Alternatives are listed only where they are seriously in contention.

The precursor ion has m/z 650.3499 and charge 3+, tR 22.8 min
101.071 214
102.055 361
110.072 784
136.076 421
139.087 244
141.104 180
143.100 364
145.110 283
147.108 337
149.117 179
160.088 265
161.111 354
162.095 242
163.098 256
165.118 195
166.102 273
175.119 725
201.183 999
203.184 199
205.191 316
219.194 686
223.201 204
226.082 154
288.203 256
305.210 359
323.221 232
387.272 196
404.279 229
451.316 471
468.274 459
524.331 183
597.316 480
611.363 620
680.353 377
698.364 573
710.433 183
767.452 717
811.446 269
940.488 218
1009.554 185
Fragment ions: H immonium (110.072), y1 (175.119), y7 (767.452), y5 (611.363), b3 (698.364), b2 (597.316), b1 (468.274), Y immonium (136.076), b3-H2O (680.353), E immonium (102.055), intact tag (305.210), b4 (811.446), y2 (288.203), b5 (940.488), Q immonium (101.071), y3 (387.272), y9 (1009.554), y6 (710.433), y4 (524.331)
Peptide: (+304.21)-YETLENQGVSHVLR (confident, 99%)
Precursor error: -2.2 ppm; Bond coverage: 12 of 13; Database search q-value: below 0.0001; Organism: Acanthochromis polyacanthus

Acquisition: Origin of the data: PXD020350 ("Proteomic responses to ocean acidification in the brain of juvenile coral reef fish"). The biological material was derived from Acanthochromis polyacanthus. Sample conditions: material: whole brain; time: juvenile, 5 weeks old; extract: protein, tryptic peptides, SCX fractionated; mixed channels: control and elevated CO2 (short-term, long-term, inter-generational) for sensitive and tolerant parental phenotypes. Proteolytic enzyme: trypsin. The spectra were recorded on Q Exactive HF.